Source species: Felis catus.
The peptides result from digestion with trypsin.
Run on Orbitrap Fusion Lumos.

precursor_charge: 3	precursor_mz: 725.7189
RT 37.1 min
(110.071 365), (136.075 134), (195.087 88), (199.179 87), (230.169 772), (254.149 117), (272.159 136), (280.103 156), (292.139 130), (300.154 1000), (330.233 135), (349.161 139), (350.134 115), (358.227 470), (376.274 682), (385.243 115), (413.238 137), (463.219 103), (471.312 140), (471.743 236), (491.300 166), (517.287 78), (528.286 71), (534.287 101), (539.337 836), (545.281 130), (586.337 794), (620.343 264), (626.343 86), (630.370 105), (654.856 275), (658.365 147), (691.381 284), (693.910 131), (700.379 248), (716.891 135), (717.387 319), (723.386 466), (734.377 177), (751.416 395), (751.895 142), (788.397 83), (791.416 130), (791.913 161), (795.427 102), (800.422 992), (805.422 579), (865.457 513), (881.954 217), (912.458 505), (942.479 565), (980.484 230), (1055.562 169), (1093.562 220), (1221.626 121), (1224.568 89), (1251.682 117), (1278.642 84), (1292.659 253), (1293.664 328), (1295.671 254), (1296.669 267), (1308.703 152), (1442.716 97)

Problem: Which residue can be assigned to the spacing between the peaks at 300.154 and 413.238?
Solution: With a residue mass of 113.084, leucine or isoleucine (L/I) matches the gap of 113.084.

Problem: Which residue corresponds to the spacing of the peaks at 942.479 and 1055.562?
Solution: A difference of 113.083 is observed; it matches leucine or isoleucine (L/I), residue mass 113.084.

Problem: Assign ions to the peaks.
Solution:
y(1)	376.274
y(2)	491.300
y(3)	620.343
y(4)	691.381
y(5)	805.422
y(6)	942.479
y(6)²⁺	471.743
y(7)	1055.562
y(7)²⁺	528.286
y(9)	1251.682
y(9)²⁺	626.343
y(10)	1308.703
y(10)²⁺	654.856
y(11)²⁺	723.386
y(12)²⁺	751.895
y(13)²⁺	800.422
y(14)²⁺	881.954
b(3)	300.154
b(4)	413.238
y(5)-NH3	788.397
y(13)-H2O²⁺	791.416
y(13)-NH3²⁺	791.913
b(14)-NH3²⁺	734.377
a(3)	272.159
a(4)	385.243
GH internal	195.087
GPV internal	254.149
PGH internal	292.139
PGHG internal	349.161
PGHGPV internal	545.281
Imm-H	110.071
Imm-Y	136.075
intact tag	230.169

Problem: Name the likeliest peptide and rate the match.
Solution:
1. ADIIYPGHGPVIHNAEDK(+229.16), 99%

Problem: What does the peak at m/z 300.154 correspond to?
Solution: mz=300.154; ion=b(3); description=the first 3 residues (ADI), charge 1+

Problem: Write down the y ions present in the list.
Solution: y1, y2, y3, y4, y5, y6, y7, y9, y10, y11, y12, y13 and y14.